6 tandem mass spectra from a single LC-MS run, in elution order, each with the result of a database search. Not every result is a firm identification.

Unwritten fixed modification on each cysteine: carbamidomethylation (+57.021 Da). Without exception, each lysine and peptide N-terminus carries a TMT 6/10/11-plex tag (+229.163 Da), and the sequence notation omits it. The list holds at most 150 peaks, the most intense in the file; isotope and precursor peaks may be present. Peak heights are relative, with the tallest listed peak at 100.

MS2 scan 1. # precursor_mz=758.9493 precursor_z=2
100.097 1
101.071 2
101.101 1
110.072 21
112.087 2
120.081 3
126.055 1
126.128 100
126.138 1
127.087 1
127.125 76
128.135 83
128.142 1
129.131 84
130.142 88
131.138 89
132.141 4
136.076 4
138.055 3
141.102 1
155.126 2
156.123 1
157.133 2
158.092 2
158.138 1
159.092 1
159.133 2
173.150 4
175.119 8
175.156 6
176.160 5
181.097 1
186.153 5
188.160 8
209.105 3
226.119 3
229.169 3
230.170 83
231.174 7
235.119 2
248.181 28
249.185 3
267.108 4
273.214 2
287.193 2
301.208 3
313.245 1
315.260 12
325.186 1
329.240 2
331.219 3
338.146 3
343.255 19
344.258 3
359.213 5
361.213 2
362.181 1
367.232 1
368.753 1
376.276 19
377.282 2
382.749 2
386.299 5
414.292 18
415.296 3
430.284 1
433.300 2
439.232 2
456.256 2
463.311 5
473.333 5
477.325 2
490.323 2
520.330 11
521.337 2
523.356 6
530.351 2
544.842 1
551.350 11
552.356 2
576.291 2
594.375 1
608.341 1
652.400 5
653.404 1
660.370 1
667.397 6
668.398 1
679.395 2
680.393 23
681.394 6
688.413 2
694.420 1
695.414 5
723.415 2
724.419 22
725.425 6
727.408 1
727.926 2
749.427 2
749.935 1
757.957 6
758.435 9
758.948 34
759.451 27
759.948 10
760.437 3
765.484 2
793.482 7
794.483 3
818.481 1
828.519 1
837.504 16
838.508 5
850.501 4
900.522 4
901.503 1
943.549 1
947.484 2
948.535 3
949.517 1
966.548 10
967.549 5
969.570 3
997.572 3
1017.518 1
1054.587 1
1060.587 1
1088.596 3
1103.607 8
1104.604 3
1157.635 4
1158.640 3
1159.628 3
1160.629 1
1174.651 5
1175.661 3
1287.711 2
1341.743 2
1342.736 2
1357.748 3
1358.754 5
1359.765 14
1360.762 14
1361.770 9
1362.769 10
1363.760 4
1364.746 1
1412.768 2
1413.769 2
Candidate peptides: {"LAHEIGFGSK": "confident, 99%"}
Mods: only the fixed ones | Precursor error: +1.7 ppm | Matched intensity: 78% | Protein match: Parkinson disease protein 7 (PARK7, Q99497) | Residues: 113-122 | Residues the ladder does not order: none
Peak assignments: imm H 110.072, imm F 120.081, reporter 126.128, reporter 127.125, reporter 128.135, reporter 128.142, reporter 129.131, reporter 130.142, reporter 131.138, reporter isotope 132.141, int. AH 209.105, whole tag 230.170, whole tag isotope 231.174, int. HE 267.108, a1 315.260, int. AHE 338.146, b1 343.255, b1 isotope 344.258, y1 376.276, y1 isotope 377.282, a2 386.299, b2 414.292, b2 isotope 415.296, y2 463.311, y3 520.330, y3 isotope 521.337, a3 523.356, b3 551.350, b3 isotope 552.356, a4 652.400, a4 isotope 653.404, y4 667.397, y4 isotope 668.398, b4 680.393, b4 isotope 681.394, y5 724.419, y5 isotope 725.425, prec++ 758.948, prec++ isotope 759.451, prec++ 2nd isotope 759.948, a5 765.484, b5 793.482, b5 isotope 794.483, y6 837.504, y6 isotope 838.508, b6 850.501, y7-H2O 948.535, y7-NH3 949.517, y7 966.548, y7 isotope 967.549, a7 969.570, b7 997.572, b8 1054.587, y8 1103.607, y8 isotope 1104.604, y9 1174.651, y9 isotope 1175.661

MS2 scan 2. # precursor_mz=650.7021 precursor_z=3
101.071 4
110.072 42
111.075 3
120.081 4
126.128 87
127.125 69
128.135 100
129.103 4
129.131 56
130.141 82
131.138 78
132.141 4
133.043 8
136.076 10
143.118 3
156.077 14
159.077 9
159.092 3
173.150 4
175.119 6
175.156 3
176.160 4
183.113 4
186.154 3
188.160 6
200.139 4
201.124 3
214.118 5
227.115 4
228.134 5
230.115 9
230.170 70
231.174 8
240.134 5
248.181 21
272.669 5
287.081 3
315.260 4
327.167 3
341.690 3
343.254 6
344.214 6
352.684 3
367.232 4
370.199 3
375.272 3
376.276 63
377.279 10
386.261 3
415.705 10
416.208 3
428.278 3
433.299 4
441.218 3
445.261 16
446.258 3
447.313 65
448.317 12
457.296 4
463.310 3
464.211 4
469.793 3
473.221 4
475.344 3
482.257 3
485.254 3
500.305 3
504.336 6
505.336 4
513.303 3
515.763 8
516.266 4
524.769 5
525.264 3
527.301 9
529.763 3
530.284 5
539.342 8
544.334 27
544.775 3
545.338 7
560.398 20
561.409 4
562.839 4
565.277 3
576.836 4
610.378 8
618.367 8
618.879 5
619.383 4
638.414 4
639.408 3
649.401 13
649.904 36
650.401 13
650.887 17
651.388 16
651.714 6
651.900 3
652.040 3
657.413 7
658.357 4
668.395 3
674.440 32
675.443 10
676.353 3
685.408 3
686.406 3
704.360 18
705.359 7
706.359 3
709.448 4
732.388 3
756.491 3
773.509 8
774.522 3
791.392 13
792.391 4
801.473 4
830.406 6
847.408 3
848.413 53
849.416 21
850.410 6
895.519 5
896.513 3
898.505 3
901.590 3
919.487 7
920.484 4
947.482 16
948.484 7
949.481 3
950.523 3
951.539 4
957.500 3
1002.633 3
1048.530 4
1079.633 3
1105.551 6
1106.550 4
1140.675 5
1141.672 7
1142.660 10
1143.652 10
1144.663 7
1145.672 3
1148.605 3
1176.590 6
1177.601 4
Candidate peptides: {"NTVCSGVTGAVNLAK isolated at M+1": "confident, 99%"}
Mods: only the fixed ones | Matched intensity: 66% | Protein match: Perilipin-4 (PLIN4, Q96Q06) | Residues: 368-382 | Residues the ladder does not order: none
Peak assignments: reporter 126.128, reporter 127.125, reporter 128.135, reporter 129.131, reporter 130.141, reporter 131.138, reporter isotope 132.141, imm C(cam) 133.043, int. TG 159.077, int. TV-H2O 183.113, int. NL-CO 200.139, int. TV 201.124, int. VN 214.118, int. NL 228.134, int. TGA 230.115, whole tag 230.170, whole tag isotope 231.174, b1 344.214, y1 376.276, y1 isotope 377.279, b2 445.261, y2 447.313, y2 isotope 448.317, b3-NH3 527.301, b3 544.334, b3 isotope 545.338, y3 560.398, y4-NH3 657.413, y4 674.440, y4 isotope 675.443, b4 704.360, b4 isotope 705.359, b4 2nd isotope 706.359, y5 773.509, b5 791.392, b5 isotope 792.391, b6-H2O 830.406, b6 848.413, b6 isotope 849.416, a7 919.487, a7 isotope 920.484, b7 947.482, b7 isotope 948.484, b7 2nd isotope 949.481, b8 1048.530, b9 1105.551, b9 isotope 1106.550, y10-NH3 1141.672, b10 1176.590, b10 isotope 1177.601

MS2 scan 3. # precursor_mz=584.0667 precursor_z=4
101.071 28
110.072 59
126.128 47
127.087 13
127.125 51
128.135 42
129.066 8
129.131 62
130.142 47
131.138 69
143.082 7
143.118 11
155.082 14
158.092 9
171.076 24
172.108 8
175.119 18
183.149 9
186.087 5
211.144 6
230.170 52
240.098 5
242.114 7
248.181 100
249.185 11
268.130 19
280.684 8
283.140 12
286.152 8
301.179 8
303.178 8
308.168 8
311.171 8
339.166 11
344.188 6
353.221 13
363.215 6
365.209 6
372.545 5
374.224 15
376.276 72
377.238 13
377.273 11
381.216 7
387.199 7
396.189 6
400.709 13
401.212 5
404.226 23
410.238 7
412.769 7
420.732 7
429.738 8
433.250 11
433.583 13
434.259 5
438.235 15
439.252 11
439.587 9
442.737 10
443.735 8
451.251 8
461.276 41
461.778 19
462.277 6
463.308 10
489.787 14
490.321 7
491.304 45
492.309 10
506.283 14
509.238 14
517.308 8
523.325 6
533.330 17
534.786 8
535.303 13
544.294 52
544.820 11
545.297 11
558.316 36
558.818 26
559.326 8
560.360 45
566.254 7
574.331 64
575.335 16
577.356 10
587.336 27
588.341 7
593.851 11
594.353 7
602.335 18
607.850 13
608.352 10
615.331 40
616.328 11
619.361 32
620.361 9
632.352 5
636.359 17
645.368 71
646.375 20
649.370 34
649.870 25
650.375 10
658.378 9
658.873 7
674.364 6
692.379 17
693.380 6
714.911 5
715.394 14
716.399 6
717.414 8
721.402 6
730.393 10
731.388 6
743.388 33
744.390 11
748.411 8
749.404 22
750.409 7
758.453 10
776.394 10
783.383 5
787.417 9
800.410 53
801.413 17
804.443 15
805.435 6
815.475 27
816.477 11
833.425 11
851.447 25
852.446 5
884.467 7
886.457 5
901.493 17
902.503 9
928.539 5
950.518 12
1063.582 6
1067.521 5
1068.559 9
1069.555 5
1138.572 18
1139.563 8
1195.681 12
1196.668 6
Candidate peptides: {"GSP[+15.9949]GAQGPP[+15.9949]GAP[+15.9949]GPLGIAGITGAR": "likely, 65%"}
Peak assignments: imm Q 101.071, reporter 126.128, reporter 127.125, reporter 128.135, reporter 129.131, reporter 130.142, reporter 131.138, y1-NH3 158.092, y1 175.119, whole tag 230.170, int. P[+15.9949]GA 242.114, int. GPP[+15.9949] 268.130, int. QGP 283.140, y3-NH3 286.152, y3 303.178, int. PP[+15.9949]GA 339.166, b2 374.224, int. P[+15.9949]GPL 381.216, y4-NH3 387.199, int. QGPP[+15.9949] 396.189, y4 404.226, int. P[+15.9949]GPLG 438.235, int. PP[+15.9949]GAP[+15.9949]G 509.238, y5 517.308, b4 544.294, b4 isotope 545.297, y6 574.331, y6 isotope 575.335, a5 587.336, a5 isotope 588.341, b5 615.331, b5 isotope 616.328, y7 645.368, y7 isotope 646.375, a6 715.394, a6 isotope 716.399, b6 743.388, b6 isotope 744.390, y8 758.453, b7-NH3 783.383, y18-NH3++ 787.417, b7 800.410, b7 isotope 801.413, y9 815.475, y9 isotope 816.477, y19-NH3++ 851.447, b11 1138.572, y13 1195.681

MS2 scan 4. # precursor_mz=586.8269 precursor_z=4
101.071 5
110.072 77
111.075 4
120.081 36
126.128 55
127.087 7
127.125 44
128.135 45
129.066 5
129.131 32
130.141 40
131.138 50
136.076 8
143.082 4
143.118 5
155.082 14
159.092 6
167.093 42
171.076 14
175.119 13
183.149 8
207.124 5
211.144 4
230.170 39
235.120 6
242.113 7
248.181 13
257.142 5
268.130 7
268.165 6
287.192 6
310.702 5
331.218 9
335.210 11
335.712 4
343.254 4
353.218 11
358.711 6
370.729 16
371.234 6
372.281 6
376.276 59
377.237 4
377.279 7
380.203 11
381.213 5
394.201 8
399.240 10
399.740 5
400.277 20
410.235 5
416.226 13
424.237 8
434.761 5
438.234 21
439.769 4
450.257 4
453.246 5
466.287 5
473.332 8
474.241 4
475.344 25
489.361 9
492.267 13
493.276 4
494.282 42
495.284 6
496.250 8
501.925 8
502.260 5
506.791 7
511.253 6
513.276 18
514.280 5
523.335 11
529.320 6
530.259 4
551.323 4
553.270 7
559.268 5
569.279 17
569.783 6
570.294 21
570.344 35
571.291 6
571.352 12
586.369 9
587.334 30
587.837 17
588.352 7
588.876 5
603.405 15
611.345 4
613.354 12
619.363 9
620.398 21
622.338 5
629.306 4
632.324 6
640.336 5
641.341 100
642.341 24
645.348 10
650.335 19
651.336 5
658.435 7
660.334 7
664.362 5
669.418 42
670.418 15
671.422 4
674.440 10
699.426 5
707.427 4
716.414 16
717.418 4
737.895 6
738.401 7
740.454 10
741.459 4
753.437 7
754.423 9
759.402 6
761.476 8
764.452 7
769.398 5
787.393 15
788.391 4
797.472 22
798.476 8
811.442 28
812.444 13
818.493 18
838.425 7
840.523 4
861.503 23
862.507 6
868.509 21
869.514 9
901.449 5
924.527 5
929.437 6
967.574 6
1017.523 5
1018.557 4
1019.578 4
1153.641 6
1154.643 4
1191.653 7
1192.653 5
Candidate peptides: {"GLP[+15.9949]GVAGAVGEP[+15.9949]GPLGIAGPP[+15.9949]GAR": "likely, 70%"}
Peak assignments: reporter 126.128, reporter 127.125, reporter 128.135, reporter 129.131, reporter 130.141, reporter 131.138, y1 175.119, whole tag 230.170, int. P[+15.9949]GA 242.113, y5++ 257.142, int. P[+15.9949]GP 268.130, int. GPL 268.165, b1 287.192, a2 372.281, int. P[+15.9949]GPL 381.213, b2 400.277, y4 416.226, int. P[+15.9949]GPLG 438.234, y5-NH3 496.250, y5 513.276, y5 isotope 514.280, int. P[+15.9949]GPLGI 551.323, y6-NH3 553.270, y6 570.294, b4 570.344, b4 isotope 571.352, y7 641.341, y7 isotope 642.341, b5 669.418, b5 isotope 670.418, b5 2nd isotope 671.422, b6 740.454, b6 isotope 741.459, y8 754.423, b7 797.472, b7 isotope 798.476, y9 811.442, y9 isotope 812.444, b8 868.509, b8 isotope 869.514, y10 924.527, b9 967.574, b11 1153.641, b11 isotope 1154.643, y13 1191.653, y13 isotope 1192.653

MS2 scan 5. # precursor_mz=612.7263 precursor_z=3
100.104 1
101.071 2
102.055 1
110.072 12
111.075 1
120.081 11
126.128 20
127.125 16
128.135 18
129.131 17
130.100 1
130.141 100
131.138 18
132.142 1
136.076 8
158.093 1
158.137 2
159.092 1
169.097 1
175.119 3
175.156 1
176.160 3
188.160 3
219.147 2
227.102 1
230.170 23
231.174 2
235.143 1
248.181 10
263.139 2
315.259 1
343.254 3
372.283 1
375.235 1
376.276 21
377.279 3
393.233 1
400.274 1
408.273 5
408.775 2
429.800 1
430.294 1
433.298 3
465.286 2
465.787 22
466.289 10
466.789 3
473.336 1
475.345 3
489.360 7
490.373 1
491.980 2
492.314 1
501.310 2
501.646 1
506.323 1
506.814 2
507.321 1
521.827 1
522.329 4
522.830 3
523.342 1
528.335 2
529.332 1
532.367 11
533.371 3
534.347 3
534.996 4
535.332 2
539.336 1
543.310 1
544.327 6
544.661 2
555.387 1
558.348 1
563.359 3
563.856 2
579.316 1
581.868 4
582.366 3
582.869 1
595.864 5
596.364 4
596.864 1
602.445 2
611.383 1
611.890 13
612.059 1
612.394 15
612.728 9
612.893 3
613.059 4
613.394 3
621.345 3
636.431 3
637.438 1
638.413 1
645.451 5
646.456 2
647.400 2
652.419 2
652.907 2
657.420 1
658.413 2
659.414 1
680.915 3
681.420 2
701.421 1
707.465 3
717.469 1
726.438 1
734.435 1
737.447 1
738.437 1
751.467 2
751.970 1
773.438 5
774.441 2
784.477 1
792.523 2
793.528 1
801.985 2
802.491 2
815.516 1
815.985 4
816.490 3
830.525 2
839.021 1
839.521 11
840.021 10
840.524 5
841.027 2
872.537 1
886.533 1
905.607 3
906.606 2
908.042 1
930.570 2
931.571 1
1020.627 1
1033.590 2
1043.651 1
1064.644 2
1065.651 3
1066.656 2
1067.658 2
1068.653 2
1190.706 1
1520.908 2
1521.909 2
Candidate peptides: {"LKDDLFLGVK isolated at M+1": "confident, 99%"}
Mods: only the fixed ones | Matched intensity: 61% | Protein match: Histone-lysine N-methyltransferase SMYD1 (SMYD1, Q8NB12) | Residues: 283-292 | Residues the ladder does not order: K2-D3
Peak assignments: imm F 120.081, reporter 126.128, reporter 127.125, reporter 128.135, reporter 129.131, reporter 130.141, reporter 131.138, reporter isotope 132.142, whole tag 230.170, whole tag isotope 231.174, a1 315.259, b1 343.254, y1 376.276, y1 isotope 377.279, b3++ 408.273, b3++ isotope 408.775, b4++ 465.787, b4++ isotope 466.289, b4++ 2nd isotope 466.789, y2 475.345, b5++ 522.329, b5++ isotope 522.830, y3 532.367, y3 isotope 533.371, b6++ 595.864, b6++ isotope 596.364, b6++ 2nd isotope 596.864, prec+++ 612.394, prec+++ isotope 612.728, prec+++ 2nd isotope 613.059, prec+++ 3rd isotope 613.394, y4 645.451, y4 isotope 646.456, b8++ 680.915, b8++ isotope 681.420, y5 792.523, y5 isotope 793.528, y6 905.607, y6 isotope 906.606, b4 930.570, b4 isotope 931.571, y7 1020.627, b5 1043.651

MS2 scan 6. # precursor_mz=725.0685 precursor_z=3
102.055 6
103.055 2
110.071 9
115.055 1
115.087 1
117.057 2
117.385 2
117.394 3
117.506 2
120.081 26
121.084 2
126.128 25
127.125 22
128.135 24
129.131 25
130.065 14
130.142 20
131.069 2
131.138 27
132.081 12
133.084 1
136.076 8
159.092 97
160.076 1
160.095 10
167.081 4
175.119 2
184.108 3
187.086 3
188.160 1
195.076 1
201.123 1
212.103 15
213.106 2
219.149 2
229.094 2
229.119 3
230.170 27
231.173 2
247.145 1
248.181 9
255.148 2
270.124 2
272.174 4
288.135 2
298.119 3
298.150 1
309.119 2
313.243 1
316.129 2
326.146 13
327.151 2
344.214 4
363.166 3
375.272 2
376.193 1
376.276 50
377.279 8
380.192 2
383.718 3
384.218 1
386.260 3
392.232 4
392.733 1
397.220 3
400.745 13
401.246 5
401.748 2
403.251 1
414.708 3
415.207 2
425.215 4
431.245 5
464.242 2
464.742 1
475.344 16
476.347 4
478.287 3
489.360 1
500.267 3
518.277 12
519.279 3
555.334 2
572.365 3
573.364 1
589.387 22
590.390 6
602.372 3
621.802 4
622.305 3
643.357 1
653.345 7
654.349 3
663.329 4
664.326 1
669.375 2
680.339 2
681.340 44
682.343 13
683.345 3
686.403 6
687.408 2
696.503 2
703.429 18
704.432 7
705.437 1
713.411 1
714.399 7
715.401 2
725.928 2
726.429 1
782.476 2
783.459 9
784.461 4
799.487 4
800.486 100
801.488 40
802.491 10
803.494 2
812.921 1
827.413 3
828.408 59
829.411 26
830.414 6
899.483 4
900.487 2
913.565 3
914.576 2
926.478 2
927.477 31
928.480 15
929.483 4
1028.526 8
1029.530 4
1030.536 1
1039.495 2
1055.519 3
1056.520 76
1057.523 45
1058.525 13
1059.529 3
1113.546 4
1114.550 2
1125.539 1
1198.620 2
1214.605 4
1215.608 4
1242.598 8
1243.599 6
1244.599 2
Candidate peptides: unassigned

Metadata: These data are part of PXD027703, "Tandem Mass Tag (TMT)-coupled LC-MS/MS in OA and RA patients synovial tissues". Organism(s): Homo sapiens. Synovial tissue lysed in SDT buffer (SDS, Tris, DTT), trypsin digestion, TMT labelling, high pH reversed-phase fractionation into fractions, LC-MS/MS on Q Exactive. Sample details: run type: fraction series; material: synovial tissue; mixed groups: rheumatoid arthritis pools and osteoarthritis pools; extract: high pH reversed-phase peptide fraction. Proteins were subjected to digestion with trypsin. The instrument in this experiment was Q Exactive; ions were fragmented by HCD.